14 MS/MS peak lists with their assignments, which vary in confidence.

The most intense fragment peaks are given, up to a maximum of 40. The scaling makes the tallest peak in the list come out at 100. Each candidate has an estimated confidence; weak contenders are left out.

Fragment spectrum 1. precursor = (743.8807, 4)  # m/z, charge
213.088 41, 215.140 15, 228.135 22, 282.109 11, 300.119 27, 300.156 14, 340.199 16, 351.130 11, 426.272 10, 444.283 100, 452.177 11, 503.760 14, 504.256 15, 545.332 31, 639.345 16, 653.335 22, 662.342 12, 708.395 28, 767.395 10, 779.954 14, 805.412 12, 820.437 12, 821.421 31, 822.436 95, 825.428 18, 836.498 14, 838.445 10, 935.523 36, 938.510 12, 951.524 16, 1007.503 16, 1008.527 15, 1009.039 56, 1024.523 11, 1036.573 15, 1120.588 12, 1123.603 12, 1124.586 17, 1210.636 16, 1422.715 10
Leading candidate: QAPGK(cam)GLEWIGEINPDSSTINYTPSLK (0.30); QAPGKGLE(cam)WIGEINPDSSTINYTPSLK (0.05)
Localization is not certain.
Matched peaks, assuming the first: internal PD at 213.088, internal TI at 215.140, internal IN at 228.135, internal PDS-H2O at 282.109, internal PDS at 300.119, internal GLE at 300.156, internal PGK(cam) at 340.199, y4-H2O at 426.272, y4 at 444.283, b9-H2O 2+ at 503.760, b9-NH3 2+ at 504.256, y5 at 545.332, internal PGK(cam)GLE at 639.345, b12-H2O 2+ at 653.335, b12 2+ at 662.342, y6 at 708.395, b14-NH3 2+ at 767.395, y7-NH3 at 805.412, b8-H2O at 820.437, b8-NH3 at 821.421, y7 at 822.436, y15 2+ at 825.428, b8 at 838.445, y8 at 935.523, b9-NH3 at 1007.503, b9 at 1024.523, y9 at 1036.573, b10-NH3 at 1120.588, y10 at 1123.603, y11 at 1210.636, y13 at 1422.715

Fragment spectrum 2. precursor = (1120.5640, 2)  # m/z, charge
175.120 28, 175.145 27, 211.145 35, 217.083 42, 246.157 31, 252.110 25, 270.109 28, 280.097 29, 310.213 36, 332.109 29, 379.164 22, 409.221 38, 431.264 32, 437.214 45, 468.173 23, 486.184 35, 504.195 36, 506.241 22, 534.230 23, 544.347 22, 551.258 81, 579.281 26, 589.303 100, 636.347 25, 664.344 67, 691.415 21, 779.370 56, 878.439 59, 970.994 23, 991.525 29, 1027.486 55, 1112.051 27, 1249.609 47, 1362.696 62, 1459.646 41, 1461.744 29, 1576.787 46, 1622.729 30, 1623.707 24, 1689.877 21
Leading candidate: LGEHNIDALEGGEQFIDAAKI (0.90)
Precursor mass error: +0.6 ppm
Share of listed intensity explained: 33%
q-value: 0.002
Residues the ladder does not order: L1-E3, A8-I21
Matched peaks: a4 at 409.221, b4 at 437.214, b5-NH3 at 534.230, b5 at 551.258, a6 at 636.347, b6 at 664.344, b7 at 779.370, y18 2+ at 970.994, prec-NH3 2+ at 1112.051, y14 at 1461.744, y15 at 1576.787, y16 at 1689.877

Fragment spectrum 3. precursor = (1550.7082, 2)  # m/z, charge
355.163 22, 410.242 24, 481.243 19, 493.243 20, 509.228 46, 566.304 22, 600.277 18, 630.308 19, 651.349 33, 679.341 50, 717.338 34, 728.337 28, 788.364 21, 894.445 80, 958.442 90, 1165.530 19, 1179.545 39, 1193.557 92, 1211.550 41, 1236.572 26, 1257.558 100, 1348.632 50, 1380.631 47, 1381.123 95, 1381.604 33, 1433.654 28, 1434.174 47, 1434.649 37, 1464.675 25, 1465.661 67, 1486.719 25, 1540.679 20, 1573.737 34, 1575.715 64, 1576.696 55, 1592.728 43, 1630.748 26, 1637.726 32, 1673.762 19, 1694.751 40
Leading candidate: GLP(ox)GPP(ox)GAP(ox)GPQGFQGPPGEP(ox)GEP(ox)GASGPM(ox)GPR (0.35)
Matched peaks: internal P(ox)GAP(ox) at 355.163, y6-CH4SO at 566.304, internal P(ox)GPQGF at 600.277, y6 at 630.308, a8 at 651.349, b8 at 679.341, y7 at 717.338, y8 at 788.364, y10-CH4SO at 894.445, y10 at 958.442, y25-CH4SO 2+ at 1179.545, y13-CH4SO at 1193.557, y25 2+ at 1211.550, y13 at 1257.558, y29-CH4SO 2+ at 1348.632, y29 2+ at 1380.631, y29 2+ 13C at 1381.123, y31-CH4SO 2+ at 1433.654, y31 2+ at 1465.661, y16 at 1540.679, y17-CH4SO at 1573.737, y18-CH4SO at 1630.748, y17 at 1637.726, y18 at 1694.751

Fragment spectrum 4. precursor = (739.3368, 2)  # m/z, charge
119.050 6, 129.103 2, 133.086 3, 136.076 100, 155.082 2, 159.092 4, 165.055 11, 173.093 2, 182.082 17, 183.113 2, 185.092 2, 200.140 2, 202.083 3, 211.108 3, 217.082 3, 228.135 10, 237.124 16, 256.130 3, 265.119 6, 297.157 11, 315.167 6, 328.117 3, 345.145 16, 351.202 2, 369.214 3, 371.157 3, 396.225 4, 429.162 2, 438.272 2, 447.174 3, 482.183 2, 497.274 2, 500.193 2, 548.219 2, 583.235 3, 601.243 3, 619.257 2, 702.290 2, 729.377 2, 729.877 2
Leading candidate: LNSVTTEDTATYY (0.70)
Matched peaks: imm. Y at 136.076, internal TA-H2O at 155.082, internal TA at 173.093, y1 at 182.082, a2 at 200.140, internal NS at 202.083, b2-NH3 at 211.108, internal DT at 217.082, b2 at 228.135, internal TY-CO at 237.124, internal TY at 265.119, b3-H2O at 297.157, b3 at 315.167, y2 at 345.145, b4-H2O at 396.225, internal TTED at 447.174, b5-H2O at 497.274

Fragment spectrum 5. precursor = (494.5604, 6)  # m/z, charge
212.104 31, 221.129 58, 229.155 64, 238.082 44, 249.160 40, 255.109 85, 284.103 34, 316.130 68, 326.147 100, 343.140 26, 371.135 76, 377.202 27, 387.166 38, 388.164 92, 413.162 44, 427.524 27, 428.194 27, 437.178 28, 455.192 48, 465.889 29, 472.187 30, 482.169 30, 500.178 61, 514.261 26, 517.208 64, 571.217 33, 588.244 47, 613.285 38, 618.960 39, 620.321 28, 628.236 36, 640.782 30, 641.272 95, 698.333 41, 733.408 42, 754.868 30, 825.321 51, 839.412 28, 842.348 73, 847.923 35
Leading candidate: SNWEAGNTFTC(cam)SVLHEGLHNH(cam)HTEK (0.10); SNWEAGNTFTC(cam)SVLHEGLH(cam)NHHTEK (0.10); SNWEAGNTFTC(cam)SVLH(cam)EGLHNHHTEK (0.10); SNWEAGNTFTC(cam)SVLHE(cam)GLHNHHTEK (0.05)
Localization is not certain.
Matched peaks, assuming the first: b3-NH3 at 371.135, y3 at 377.202, internal WEA at 387.166, b3 at 388.164, y11 3+ at 465.889, b4-NH3 at 500.178, y4 at 514.261, b4 at 517.208, b5-NH3 at 571.217, b5 at 588.244, y15 3+ at 618.960, b6-NH3 at 628.236, y11 2+ at 698.333, y12 2+ at 754.868, y14-NH3 2+ at 839.412, b8-H2O at 842.348, y14 2+ at 847.923

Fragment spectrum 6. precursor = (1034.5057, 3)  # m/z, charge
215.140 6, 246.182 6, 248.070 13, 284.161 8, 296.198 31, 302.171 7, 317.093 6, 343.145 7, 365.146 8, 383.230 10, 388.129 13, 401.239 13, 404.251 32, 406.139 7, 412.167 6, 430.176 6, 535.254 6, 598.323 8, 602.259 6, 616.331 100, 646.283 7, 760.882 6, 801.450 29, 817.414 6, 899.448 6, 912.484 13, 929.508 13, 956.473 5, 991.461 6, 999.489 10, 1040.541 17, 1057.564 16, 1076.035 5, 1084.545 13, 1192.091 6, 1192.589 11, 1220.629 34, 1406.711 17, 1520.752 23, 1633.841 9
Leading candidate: VTISC(cam)SASQGISNYLNWYQQK(cam)PDGTVK (0.90)
Precursor mass error: +0.9 ppm
Share of listed intensity explained: 88%
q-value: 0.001
Residues the ladder does not order: V1-S4, C5-A7, S8-Q9, S12-Y14, P22-D23, G24-T25, V26-K27
Matched peaks: internal TI at 215.140, y2 at 246.182, internal SC(cam) at 248.070, internal TIS-H2O at 284.161, b3-H2O at 296.198, internal TIS at 302.171, internal SNY at 365.146, b4-H2O at 383.230, b4 at 401.239, y4 at 404.251, internal SC(cam)SA at 406.139, y6-H2O at 598.323, y6 at 616.331, y12 2+ at 760.882, y7 at 801.450, y13 2+ at 817.414, y8-NH3 at 912.484, y8 at 929.508, b10 at 991.461, y16 2+ at 999.489, y9-NH3 at 1040.541, y9 at 1057.564, y18-NH3 2+ at 1076.035, y18 2+ at 1084.545, y20 2+ at 1192.091, y20 2+ 13C at 1192.589, y10 at 1220.629, y11 at 1406.711, y12 at 1520.752, y13 at 1633.841

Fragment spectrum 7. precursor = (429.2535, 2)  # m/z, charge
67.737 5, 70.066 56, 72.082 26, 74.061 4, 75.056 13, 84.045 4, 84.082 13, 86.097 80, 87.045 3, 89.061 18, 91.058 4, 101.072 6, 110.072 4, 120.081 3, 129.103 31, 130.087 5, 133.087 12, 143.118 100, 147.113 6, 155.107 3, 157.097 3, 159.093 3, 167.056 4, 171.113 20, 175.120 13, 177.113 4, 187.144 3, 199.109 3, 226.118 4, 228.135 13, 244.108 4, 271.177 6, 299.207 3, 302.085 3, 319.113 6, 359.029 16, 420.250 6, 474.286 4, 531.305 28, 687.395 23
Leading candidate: GIGVGWIR (0.90)
Precursor mass error: +0.6 ppm
Share of listed intensity explained: 64%
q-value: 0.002
Residues the ladder does not order: G1-I2, W6-I7
Matched peaks: imm. V at 72.082, imm. L/I at 86.097, internal GV-CO at 129.103, a2 at 143.118, internal GV at 157.097, imm. W at 159.093, b2 at 171.113, y1 at 175.120, b3 at 228.135, internal GW at 244.108, y2-NH3 at 271.177, prec-H2O 2+ at 420.250, y3 at 474.286, y4 at 531.305, y6 at 687.395

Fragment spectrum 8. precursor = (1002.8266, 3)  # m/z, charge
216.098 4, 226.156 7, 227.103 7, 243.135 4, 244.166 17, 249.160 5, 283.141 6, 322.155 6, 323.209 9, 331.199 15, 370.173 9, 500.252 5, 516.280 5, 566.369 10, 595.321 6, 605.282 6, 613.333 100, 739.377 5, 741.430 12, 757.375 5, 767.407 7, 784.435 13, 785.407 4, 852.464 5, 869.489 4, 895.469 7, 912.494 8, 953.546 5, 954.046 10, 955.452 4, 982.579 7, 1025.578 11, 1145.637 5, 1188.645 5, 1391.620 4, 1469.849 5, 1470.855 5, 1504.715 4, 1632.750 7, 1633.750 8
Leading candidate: VSITC(cam)KASQNVGSDVAWYQQK(carb)PGQSPK (0.15); VSITC(cam)K(carb)ASQNVGSDVAWYQQKPGQSPK (0.15); (carb)-VSITC(cam)KASQNVGSDVAWYQQKPGQSPK (0.05)
Localization is not certain.
Matched peaks, assuming the first: internal SQ at 216.098, y2-H2O at 226.156, y2 at 244.166, internal PGQ at 283.141, y3 at 331.199, internal PGQS at 370.173, y5 at 516.280, y6-H2O at 595.321, y6 at 613.333, y7-NH3 at 767.407, y7 at 784.435, y8-NH3 at 895.469, y8 at 912.494

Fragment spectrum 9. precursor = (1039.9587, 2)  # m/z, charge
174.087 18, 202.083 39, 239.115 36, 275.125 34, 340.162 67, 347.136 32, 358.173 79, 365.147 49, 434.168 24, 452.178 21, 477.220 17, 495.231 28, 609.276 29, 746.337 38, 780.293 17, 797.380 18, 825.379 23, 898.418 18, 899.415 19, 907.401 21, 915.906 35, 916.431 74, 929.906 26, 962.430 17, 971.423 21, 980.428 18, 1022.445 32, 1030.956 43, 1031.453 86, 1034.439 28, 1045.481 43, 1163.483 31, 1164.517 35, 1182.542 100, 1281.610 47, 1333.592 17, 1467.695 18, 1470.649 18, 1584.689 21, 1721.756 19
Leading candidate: NSYSC(cam)SVVHEGLHNHHTT (0.99)
Precursor mass error: +0.2 ppm
Share of listed intensity explained: 84%
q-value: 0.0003
Residues the ladder does not order: N1-S2, C5-V7, G11-L12
Matched peaks: a2 at 174.087, b2 at 202.083, internal HT at 239.115, internal HH at 275.125, y3-H2O at 340.162, b3-H2O at 347.136, y3 at 358.173, b3 at 365.147, b4-H2O at 434.168, b4 at 452.178, y4-H2O at 477.220, y4 at 495.231, y5 at 609.276, y6 at 746.337, b7-H2O at 780.293, y8-NH3 at 899.415, y8 at 916.431, b16 2+ at 929.906, b17-H2O 2+ at 971.423, b17 2+ at 980.428, prec-H2O 2+ at 1030.956, prec-NH3 2+ at 1031.453, b9 at 1034.439, y9 at 1045.481, b10 at 1163.483, y10 at 1182.542, y11 at 1281.610, b12 at 1333.592, b13 at 1470.649, b14 at 1584.689, b15 at 1721.756

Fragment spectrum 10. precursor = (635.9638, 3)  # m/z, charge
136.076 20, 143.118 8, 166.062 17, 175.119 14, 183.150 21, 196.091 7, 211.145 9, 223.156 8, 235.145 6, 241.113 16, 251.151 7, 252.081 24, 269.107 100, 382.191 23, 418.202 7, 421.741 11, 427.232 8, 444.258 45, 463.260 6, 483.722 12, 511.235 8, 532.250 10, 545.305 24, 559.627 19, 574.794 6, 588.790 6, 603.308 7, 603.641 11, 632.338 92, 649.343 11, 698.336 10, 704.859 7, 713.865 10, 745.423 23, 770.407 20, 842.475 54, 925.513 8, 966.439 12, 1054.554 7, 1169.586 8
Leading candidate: MHIEKDET(ph)PLSTPTAR (0.99)
Precursor mass error: -0.4 ppm
Share of listed intensity explained: 83%
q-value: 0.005
Residues the ladder does not order: M1-H2, K5-T8, P13-A15
Matched peaks: y1 at 175.119, internal PL-CO at 183.150, internal PL at 211.145, internal HI-CO at 223.156, a2 at 241.113, internal HI at 251.151, b2 at 269.107, b3 at 382.191, y8 2+ at 421.741, y4-NH3 at 427.232, y4 at 444.258, y9-H3PO4 2+ at 463.260, b8-H3PO4 2+ at 483.722, b4 at 511.235, b9-H3PO4 2+ at 532.250, y5 at 545.305, b10-H3PO4 2+ at 588.790, prec-H3PO4 3+ at 603.308, prec-H3PO4 3+ 13C at 603.641, y6 at 632.338, y12-H3PO4 2+ at 649.343, y12 2+ at 698.336, y13-H3PO4 2+ at 713.865, y7 at 745.423, y14-H3PO4 2+ at 770.407, y8 at 842.475, y9-H3PO4 at 925.513, b8-H3PO4 at 966.439, y10-H3PO4 at 1054.554, y11-H3PO4 at 1169.586

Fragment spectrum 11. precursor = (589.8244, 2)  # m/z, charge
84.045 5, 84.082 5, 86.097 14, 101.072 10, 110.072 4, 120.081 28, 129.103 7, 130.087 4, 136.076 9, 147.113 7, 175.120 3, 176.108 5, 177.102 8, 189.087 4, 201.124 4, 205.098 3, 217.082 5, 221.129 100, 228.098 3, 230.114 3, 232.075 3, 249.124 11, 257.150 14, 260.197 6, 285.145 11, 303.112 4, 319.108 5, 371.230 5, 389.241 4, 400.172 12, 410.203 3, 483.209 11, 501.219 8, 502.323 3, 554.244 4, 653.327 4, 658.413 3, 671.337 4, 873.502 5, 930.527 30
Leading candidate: TFGGGTK(fo)LEIK (0.45); TFGGGTK(fo)LELK (0.45)
I/L variants: identical fragment masses.
Matched peaks, assuming the first: imm. E-H2O at 84.045, imm. K-NH3 at 84.082, imm. L/I at 86.097, imm. F at 120.081, y1-H2O at 129.103, y1-NH3 at 130.087, y1 at 147.113, internal FG-CO at 177.102, internal FG at 205.098, a2 at 221.129, b2 at 249.124, y2 at 260.197, y3-H2O at 371.230, y3 at 389.241, y4 at 502.323, y5 at 658.413, y8 at 873.502, y9 at 930.527

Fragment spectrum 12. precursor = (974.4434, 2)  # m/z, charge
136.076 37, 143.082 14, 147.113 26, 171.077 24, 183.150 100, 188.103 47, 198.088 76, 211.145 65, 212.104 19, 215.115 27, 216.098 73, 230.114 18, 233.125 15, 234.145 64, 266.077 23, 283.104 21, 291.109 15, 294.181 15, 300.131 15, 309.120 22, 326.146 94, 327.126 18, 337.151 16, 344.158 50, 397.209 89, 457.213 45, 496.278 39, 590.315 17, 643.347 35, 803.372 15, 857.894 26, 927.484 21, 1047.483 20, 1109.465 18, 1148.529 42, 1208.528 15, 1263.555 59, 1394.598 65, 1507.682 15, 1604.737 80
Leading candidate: NTQPIMDTD(-h2o)GSYFVYSK (0.45); NTQPIMDTDGS(-h2o)YFVYSK (0.40)
Localization is not certain.
Matched peaks, assuming the first: imm. Y at 136.076, y1 at 147.113, internal PI-CO at 183.150, a2 at 188.103, b2-H2O at 198.088, internal PI at 211.145, internal TQ-H2O at 212.104, b2 at 216.098, internal TQ at 230.114, y2 at 234.145, b3-H2O at 326.146, b3 at 344.158, y3 at 397.209, internal PIMD at 457.213, y4 at 496.278, y5 at 643.347, y15-H2O 2+ at 857.894, y9 at 1047.483, y10 at 1148.529, y11 at 1263.555, y12 at 1394.598, y13 at 1507.682, y14 at 1604.737

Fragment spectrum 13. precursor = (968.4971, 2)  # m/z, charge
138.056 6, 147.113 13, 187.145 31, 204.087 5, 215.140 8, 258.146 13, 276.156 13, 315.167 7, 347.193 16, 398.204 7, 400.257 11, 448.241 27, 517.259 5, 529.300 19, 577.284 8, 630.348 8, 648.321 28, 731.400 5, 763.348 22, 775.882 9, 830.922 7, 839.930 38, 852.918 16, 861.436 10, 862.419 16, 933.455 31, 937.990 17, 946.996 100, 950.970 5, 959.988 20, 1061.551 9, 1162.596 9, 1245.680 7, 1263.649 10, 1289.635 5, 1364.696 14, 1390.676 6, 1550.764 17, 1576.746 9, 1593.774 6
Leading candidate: TLK(carb)GETTTKAVDAETAEK (0.80); (carb)-TLKGETTTKAVDAETAEK (0.05)
Localization is not certain.
Matched peaks, assuming the first: y1 at 147.113, a2 at 187.145, b2 at 215.140, y2-H2O at 258.146, y2 at 276.156, y3 at 347.193, internal TKAV at 400.257, y4 at 448.241, y5 at 577.284, y6 at 648.321, y7 at 763.348, y15 2+ at 775.882, b16 2+ at 830.922, y16-NH3 2+ at 852.918, y16 2+ at 861.436, y8 at 862.419, y9 at 933.455, prec-NH3 2+ at 959.988, y10 at 1061.551, y11 at 1162.596, y12 at 1263.649, y13 at 1364.696, y15 at 1550.764

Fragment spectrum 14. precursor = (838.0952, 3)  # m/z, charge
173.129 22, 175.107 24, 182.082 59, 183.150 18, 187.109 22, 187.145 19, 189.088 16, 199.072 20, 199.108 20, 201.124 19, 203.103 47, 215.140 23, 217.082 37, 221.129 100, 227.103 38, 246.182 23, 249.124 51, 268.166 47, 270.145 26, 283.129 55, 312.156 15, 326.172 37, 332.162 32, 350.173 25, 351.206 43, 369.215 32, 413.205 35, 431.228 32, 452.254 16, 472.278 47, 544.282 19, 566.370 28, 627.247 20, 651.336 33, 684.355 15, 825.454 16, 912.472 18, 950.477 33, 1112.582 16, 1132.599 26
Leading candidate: TFTVTEKPEVIDASELTPAVTTY (0.90)
Precursor mass error: +0.2 ppm
Share of listed intensity explained: 45%
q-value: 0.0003
Residues the ladder does not order: T1-F2, V4-V10, I11-T17, P18-T21
Matched peaks: y1 at 182.082, a2 at 221.129, b2 at 249.124, internal PAV at 268.166, internal TPA at 270.145, y2 at 283.129, internal PEV at 326.172, b3-H2O at 332.162, b3 at 350.173, internal TPAV at 369.215, b4-H2O at 431.228, y6 at 651.336, b10 at 1132.599

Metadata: Digested with trypsin. Data were collected with HCD fragmentation on Q Exactive HF.